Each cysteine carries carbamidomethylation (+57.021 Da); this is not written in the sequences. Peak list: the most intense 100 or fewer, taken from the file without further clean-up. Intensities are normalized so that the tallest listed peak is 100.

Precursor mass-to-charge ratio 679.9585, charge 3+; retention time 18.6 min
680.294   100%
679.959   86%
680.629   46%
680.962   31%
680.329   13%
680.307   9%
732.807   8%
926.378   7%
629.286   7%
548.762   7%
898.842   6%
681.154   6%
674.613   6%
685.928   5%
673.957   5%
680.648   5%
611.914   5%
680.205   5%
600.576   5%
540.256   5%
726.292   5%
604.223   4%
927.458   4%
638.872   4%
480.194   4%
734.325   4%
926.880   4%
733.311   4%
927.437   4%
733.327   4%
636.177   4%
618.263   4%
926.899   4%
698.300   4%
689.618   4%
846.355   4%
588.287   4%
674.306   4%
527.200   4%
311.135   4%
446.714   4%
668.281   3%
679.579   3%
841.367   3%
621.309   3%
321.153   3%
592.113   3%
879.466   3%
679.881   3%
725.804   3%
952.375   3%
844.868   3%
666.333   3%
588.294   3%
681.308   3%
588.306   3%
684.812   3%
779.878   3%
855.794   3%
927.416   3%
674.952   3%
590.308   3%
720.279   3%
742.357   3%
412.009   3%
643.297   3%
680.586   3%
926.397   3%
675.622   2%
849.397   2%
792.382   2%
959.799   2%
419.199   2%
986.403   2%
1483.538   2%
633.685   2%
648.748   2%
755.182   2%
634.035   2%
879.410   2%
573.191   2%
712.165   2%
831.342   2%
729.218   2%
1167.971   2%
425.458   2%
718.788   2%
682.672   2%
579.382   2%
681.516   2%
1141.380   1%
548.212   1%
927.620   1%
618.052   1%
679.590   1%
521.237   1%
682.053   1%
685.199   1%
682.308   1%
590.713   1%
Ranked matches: {"SVYSHPAHAEQY(ph)PGGMAR": "65%", "another sequence or form": "35%"}
Neutral mass: 2036.854 Da
Peak labels: b4-H2O 419.199, y8^2+ 480.194, b10^2+ 540.256, y6 588.294, p-H2O^3+ 673.957, p^3+ 679.959, p^3+ M+1 680.294, b12^2+ 725.804, y13^2+ 732.807, y13^2+ M+1 733.311, b7 742.357, b15^2+ 831.342, y15^2+ 844.868, b8 879.410, y16^2+ 926.378, y16^2+ M+1 926.880

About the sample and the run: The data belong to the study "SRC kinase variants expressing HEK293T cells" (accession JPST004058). Sampled organism(s): Homo sapiens. Experimental condition: strain: HEK293T; material: cell lysate; extract: TiO2 phosphopeptide enrichment. Digestion of the proteins employed trypsin.